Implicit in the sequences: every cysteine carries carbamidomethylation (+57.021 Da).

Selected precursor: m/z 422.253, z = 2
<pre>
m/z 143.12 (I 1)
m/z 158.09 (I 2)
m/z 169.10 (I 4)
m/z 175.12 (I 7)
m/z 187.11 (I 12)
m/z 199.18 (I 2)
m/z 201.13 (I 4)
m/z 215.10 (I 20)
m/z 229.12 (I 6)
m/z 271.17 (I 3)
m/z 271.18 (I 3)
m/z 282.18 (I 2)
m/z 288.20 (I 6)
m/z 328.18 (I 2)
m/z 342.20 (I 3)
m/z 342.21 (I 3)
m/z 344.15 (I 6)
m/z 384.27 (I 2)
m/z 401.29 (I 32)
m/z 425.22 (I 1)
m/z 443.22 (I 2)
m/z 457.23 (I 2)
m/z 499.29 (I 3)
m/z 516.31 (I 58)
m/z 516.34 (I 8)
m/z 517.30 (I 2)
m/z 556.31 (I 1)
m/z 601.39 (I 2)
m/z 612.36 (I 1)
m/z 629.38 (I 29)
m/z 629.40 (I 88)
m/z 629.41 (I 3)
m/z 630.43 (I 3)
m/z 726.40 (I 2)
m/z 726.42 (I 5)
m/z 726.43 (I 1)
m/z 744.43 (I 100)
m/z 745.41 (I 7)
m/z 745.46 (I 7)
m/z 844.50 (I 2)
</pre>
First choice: VDIDLLR
Estimated confidence: very strong, 99%
Competing matches: n/a
Explained intensity: 79%; Cleavages seen: 6 of 6; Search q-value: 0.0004; Stretches of unproven order: none
Peak annotations:
<pre>
m/z 143.12 (I 1) "?"
m/z 158.09 (I 2) "y1-NH3"
m/z 169.10 (I 4) "?"
m/z 175.12 (I 7) "y1"
m/z 187.11 (I 12) "a2"
m/z 199.18 (I 2) "?"
m/z 201.13 (I 4) "internal-DI-CO"
m/z 215.10 (I 20) "b2"
m/z 229.12 (I 6) "internal-DI"
m/z 271.17 (I 3) "?"
m/z 271.18 (I 3) "?"
m/z 282.18 (I 2) "?"
m/z 288.20 (I 6) "y2"
m/z 328.18 (I 2) "b3"
m/z 342.20 (I 3) "?"
m/z 342.21 (I 3) "?"
m/z 344.15 (I 6) "internal-DID"
m/z 384.27 (I 2) "?"
m/z 401.29 (I 32) "y3"
m/z 425.22 (I 1) "?"
m/z 443.22 (I 2) "b4"
m/z 457.23 (I 2) "internal-DIDL"
m/z 499.29 (I 3) "y4-NH3"
m/z 516.31 (I 58) "y4"
m/z 516.34 (I 8) "?"
m/z 517.30 (I 2) "?"
m/z 556.31 (I 1) "b5"
m/z 601.39 (I 2) "?"
m/z 612.36 (I 1) "?"
m/z 629.38 (I 29) "?"
m/z 629.40 (I 88) "y5"
m/z 629.41 (I 3) "?"
m/z 630.43 (I 3) "?"
m/z 726.40 (I 2) "?"
m/z 726.42 (I 5) "y6-H2O"
m/z 726.43 (I 1) "?"
m/z 744.43 (I 100) "y6"
m/z 745.41 (I 7) "?"
m/z 745.46 (I 7) "?"
m/z 844.50 (I 2) "?"
</pre>

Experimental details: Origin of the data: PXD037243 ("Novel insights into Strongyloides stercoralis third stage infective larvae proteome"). This one is from Strongyloides stercoralis. The study characterises the proteome of Strongyloides stercoralis infective third-stage larvae (iL3) cultured from the stool of an infected person. Identified proteins were annotated by GO and InterPro terms and screened for low homology and predicted B-cell epitopes to propose serodiagnostic candidates. There is no comparison between conditions. Enzymatic digestion was performed using trypsin. The measurements were made on TripleTOF 5600.